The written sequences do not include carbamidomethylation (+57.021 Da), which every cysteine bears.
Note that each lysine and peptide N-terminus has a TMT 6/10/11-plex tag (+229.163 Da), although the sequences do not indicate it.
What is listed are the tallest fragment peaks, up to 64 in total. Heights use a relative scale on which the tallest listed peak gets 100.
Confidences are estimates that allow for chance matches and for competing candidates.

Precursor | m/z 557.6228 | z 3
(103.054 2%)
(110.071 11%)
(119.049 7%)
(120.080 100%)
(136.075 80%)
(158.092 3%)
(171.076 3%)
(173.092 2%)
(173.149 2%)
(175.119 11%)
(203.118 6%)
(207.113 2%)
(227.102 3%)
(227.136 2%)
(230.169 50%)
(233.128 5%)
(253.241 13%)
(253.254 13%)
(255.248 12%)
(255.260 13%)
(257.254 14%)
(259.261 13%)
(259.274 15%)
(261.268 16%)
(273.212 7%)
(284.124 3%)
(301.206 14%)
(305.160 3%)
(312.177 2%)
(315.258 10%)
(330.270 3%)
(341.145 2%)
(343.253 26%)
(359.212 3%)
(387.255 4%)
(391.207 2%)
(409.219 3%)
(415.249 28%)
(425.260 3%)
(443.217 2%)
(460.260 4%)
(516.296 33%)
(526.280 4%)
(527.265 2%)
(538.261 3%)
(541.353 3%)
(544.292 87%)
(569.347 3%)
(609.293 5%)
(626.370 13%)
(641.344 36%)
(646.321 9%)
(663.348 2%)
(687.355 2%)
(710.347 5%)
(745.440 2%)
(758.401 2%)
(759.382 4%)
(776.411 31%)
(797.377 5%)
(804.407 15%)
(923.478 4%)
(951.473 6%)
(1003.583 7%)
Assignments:
175.119 y1
409.219 y3
538.261 y4
609.293 y5
710.347 y6
797.377 y7
343.253 b1
569.347 b3
626.370 b4
158.092 y1-NH3
305.160 y2-NH3
391.207 y3-H2O
315.258 a1
541.353 a3
284.124 int PEG
120.080 immonium F
230.169 whole tag
Shortlist:
* IPEGFTSTAESFR (99%)
Elemental formula: C72[13C]4H116N17[15N]O24; Monoisotopic mass: 1669.8514 Da; Mass error: -2.9 ppm; Explained intensity: 31%; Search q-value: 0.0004; Protein: Elapor1-like galactose binding domain-containing protein (MGAL_10B009604, A0A8B6GW34); Measured neutral mass: 1669.847 Da

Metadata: This one is from Mytilus galloprovincialis. Conditions of this sample: material: oocytes; multiplexed conditions: seawater control, DMSO 1.5 M, ethylene glycol 1.5 M, each cryoprotectant with flash freezing or monitored slow freezing; fraction: 5. Digest: trypsin. MS instrument: LTQ Orbitrap Elite.